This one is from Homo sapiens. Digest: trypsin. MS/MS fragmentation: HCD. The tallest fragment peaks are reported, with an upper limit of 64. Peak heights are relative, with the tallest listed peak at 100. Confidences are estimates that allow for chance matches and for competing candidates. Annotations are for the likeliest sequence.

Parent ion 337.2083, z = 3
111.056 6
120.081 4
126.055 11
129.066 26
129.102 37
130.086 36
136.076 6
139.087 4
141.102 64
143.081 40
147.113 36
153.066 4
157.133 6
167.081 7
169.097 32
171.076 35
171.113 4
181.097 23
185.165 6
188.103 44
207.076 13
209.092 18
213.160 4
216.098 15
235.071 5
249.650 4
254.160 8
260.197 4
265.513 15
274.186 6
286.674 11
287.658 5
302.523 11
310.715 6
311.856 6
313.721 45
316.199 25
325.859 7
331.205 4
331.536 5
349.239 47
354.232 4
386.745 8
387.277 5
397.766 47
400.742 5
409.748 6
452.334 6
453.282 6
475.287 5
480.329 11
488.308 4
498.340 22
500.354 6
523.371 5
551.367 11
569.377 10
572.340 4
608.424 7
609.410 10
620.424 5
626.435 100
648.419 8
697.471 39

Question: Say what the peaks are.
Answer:
- 147.113: y(1)
- 260.197: y(2)
- 626.435: y(5)
- 313.721: y(5)(2+)
- 697.471: y(6)
- 349.239: y(6)(2+)
- 397.766: y(7)(2+)
- 265.513: y(7)(3+)
- 216.098: b(2)
- 129.102: y(1)-H2O
- 130.086: y(1)-NH3
- 609.410: y(5)-NH3
- 188.103: a(2)
- 331.205: precursor-H2O(3+)
- 331.536: precursor-NH3(3+)
- 141.102: int PA-CO
- 169.097: int PA
- 254.160: int PR
- 480.329: int PRLL
- 648.419: int PAPRLL

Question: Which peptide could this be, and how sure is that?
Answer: NTPAPRLLK
Probability correct: 98%